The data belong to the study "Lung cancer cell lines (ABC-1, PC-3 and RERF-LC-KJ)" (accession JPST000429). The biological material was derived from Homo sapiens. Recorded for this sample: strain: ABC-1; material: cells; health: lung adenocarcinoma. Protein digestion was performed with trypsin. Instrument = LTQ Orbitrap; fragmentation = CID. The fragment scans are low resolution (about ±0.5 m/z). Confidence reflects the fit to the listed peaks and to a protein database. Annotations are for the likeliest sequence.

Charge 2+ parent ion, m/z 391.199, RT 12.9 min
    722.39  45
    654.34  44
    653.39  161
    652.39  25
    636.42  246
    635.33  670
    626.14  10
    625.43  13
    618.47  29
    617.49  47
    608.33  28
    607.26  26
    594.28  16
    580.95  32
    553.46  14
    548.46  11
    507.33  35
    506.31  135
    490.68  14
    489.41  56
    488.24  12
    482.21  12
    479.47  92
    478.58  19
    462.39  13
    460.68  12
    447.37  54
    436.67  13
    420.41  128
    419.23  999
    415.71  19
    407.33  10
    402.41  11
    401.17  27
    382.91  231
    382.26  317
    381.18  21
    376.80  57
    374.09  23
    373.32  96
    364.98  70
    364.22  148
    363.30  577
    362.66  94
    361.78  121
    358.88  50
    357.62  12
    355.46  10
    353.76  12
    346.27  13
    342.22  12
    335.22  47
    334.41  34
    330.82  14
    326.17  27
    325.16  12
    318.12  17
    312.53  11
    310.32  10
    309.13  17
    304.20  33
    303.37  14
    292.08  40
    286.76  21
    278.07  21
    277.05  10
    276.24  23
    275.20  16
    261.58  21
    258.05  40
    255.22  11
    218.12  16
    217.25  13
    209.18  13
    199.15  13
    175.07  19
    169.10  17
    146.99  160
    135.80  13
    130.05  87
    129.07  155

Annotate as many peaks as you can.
[(129.07, "b2"), (146.99, "y1"), (276.24, "b3"), (335.22, "a4"), (363.30, "b4"), (364.22, "b4 M+1"), (382.26, "p-H2O++"), (401.17, "y5-H2O"), (419.23, "y5"), (420.41, "y5 M+1"), (506.31, "y6"), (635.33, "b8"), (636.42, "b8 M+1"), (653.39, "y7"), (654.34, "y7 M+1")]

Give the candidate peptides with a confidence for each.
GAFSGSGAK
Confidence in the match: 99%

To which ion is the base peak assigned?
m/z 419.23 is labelled y5, which refers to the last 5 residues (GSGAK), charge 1+.

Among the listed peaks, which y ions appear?
y1, y5, y6 and y7.

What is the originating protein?
Cytosolic non-specific dipeptidase (CNDP2, Q96KP4), residues 321 to 329.